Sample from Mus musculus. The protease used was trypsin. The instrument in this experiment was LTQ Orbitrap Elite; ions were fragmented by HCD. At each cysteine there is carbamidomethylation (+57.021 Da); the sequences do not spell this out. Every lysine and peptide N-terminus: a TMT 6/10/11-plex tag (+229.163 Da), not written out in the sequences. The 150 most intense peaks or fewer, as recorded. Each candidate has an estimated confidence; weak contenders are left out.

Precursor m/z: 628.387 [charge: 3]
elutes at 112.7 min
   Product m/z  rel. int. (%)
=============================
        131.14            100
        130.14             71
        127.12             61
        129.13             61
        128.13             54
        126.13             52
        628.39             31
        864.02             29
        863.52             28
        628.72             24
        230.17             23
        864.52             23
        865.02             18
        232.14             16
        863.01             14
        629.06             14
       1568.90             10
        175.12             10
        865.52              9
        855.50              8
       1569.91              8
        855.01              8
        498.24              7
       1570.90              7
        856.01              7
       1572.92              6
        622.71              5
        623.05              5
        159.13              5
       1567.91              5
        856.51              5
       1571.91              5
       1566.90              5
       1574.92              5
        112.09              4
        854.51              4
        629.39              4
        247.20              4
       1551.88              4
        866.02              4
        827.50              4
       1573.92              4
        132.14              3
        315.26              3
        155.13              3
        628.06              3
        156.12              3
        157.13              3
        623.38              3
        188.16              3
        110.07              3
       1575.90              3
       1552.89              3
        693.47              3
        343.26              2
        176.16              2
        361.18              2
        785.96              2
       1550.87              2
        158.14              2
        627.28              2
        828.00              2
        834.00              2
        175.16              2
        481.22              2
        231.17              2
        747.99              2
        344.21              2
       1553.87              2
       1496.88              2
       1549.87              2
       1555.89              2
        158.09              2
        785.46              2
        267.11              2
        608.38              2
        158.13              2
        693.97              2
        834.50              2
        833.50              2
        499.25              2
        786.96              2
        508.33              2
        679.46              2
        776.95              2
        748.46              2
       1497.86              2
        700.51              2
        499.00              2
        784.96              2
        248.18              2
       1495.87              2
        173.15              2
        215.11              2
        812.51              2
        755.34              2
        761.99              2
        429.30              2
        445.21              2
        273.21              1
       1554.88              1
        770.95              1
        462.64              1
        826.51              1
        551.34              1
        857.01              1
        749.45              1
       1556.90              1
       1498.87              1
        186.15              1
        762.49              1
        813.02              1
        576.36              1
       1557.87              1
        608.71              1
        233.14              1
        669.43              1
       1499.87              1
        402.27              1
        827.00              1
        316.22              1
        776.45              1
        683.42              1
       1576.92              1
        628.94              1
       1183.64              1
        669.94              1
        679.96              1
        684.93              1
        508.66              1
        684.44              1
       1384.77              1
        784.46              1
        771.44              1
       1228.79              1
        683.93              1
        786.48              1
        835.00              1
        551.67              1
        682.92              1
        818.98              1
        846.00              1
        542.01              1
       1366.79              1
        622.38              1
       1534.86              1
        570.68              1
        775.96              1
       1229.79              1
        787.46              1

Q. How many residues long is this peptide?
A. Its length is 10 residues.

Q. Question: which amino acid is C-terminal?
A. Arginine [R].

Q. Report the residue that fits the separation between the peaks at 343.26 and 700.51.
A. Measured gap 357.25 versus residue mass 357.26: a match to lysine (K) with a TMT 6/10/11-plex tag.

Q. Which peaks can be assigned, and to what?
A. imm(H) (110.07), imm(R-NH3) (112.09), reporter ion (126.13), reporter ion (127.12), reporter ion (128.13), reporter ion (129.13), reporter ion (130.14), reporter ion (131.14), reporter ion M+1 (132.14), y_1-NH3 (158.09), y_1 (175.12), y_2-NH3 (215.11), intact tag (230.17), intact tag M+1 (231.17), y_2 (232.14), y_2 M+1 (233.14), a_1 (315.26), b_1 (343.26), y_3 (361.18), y_4-NH3 (481.22), y_4 (498.24), y_4 M+1 (499.25), parent-H2O^3 (622.38), parent-NH3^3 (622.71), parent-NH3^3 M+1 (623.05), parent-NH3^3 M+2 (623.38), parent^3 (628.39), parent^3 M+1 (628.72), parent^3 M+2 (629.06), parent^3 M+3 (629.39), b_2 (700.51), y_6 (755.34), b_7^2 (761.99), b_7^2 M+1 (762.49), y_9^2 (770.95), b_8^2 (826.51), y_8 (1183.64)

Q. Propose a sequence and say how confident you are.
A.
* LKAKQEHEGR	99%